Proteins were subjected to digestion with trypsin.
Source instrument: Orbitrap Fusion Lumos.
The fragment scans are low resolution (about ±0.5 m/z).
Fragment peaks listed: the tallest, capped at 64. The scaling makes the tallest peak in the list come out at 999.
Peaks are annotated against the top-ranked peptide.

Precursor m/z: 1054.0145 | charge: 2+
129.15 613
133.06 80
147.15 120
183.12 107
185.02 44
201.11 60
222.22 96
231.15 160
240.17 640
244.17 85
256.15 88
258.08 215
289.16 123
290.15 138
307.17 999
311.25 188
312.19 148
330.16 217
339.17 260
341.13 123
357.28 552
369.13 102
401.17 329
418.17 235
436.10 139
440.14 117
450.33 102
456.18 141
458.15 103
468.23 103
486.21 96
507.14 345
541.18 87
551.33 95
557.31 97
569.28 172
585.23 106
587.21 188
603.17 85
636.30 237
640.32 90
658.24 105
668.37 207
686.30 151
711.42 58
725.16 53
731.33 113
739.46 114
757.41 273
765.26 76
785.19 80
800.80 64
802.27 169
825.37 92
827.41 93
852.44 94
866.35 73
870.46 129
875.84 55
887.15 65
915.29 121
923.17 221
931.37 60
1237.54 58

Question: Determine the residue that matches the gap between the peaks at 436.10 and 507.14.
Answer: The distance between the peaks is 71.04, which fits the residue mass of alanine (A), 71.04.

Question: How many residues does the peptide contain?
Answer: 19 amino acid residues.

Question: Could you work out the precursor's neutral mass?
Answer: 2106.014 Da, which is the difference m/z − 1.00728 multiplied by 2.

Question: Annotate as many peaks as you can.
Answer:
147.15  y1 +K
307.17  y2 +C[Carbamidomethyl]
436.10  y3 +E
507.14  y4 +A
636.30  y5 +E
765.26  y6 +E
866.35  y7 +T
923.17  y8 +G
1237.54  y11 +KGE
711.42  y13++ +AL
825.37  y15++ +EV
875.84  y16++ +T
258.08  b2 +EK
357.28  b3 +V
458.15  b4 +T
587.21  b5 +E
686.30  b6 +V
757.41  b7 +A
870.46  b8 +L
800.80  b15++
129.15  y1-H2O
289.16  y2-H2O
290.15  y2-NH3
418.17  y3-H2O
240.17  b2-H2O
339.17  b3-H2O
440.14  b4-H2O
569.28  b5-H2O
668.37  b6-H2O
852.44  b8-H2O
658.24  a6

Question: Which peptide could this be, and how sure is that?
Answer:
1) EKVTEVALKGEGTEEAEC[Carbamidomethyl]K [firm, 99%]

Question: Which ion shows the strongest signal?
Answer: The peak at m/z 307.17 is the ion y2, which here means the last 2 residues (CK), charge 1+.